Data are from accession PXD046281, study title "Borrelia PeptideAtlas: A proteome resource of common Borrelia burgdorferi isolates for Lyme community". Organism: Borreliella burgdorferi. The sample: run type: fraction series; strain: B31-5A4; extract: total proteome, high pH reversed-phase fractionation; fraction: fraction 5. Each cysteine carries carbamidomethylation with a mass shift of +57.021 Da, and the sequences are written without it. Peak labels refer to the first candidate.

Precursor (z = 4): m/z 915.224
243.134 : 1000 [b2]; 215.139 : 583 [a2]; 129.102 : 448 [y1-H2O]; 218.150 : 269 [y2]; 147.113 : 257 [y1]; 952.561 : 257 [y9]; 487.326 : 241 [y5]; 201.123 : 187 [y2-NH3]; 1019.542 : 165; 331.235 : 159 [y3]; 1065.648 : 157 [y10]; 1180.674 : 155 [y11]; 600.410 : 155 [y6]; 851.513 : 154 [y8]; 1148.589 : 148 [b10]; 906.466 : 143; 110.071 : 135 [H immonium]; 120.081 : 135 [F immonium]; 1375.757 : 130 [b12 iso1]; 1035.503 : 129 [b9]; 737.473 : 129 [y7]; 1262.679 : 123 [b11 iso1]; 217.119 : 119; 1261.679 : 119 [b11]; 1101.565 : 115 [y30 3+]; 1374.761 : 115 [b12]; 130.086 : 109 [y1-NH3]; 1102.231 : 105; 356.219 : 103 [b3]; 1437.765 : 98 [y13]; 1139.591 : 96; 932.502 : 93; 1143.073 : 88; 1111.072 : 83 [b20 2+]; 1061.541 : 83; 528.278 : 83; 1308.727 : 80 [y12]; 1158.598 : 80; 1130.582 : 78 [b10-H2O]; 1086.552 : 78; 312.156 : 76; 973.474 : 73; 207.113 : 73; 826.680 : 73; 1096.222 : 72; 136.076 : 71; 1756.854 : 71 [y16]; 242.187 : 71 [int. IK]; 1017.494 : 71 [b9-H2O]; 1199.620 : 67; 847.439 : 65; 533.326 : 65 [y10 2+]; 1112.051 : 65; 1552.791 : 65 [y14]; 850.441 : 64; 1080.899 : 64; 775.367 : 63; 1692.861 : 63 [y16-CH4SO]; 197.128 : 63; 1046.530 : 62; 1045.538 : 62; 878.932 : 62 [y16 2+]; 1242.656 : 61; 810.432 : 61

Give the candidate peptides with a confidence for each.
IEISFDDKSILIKDNGIGM[+15.9949]DEQDLTNHLGVIAK
P(correct): 0.99
Lower-ranked matches: none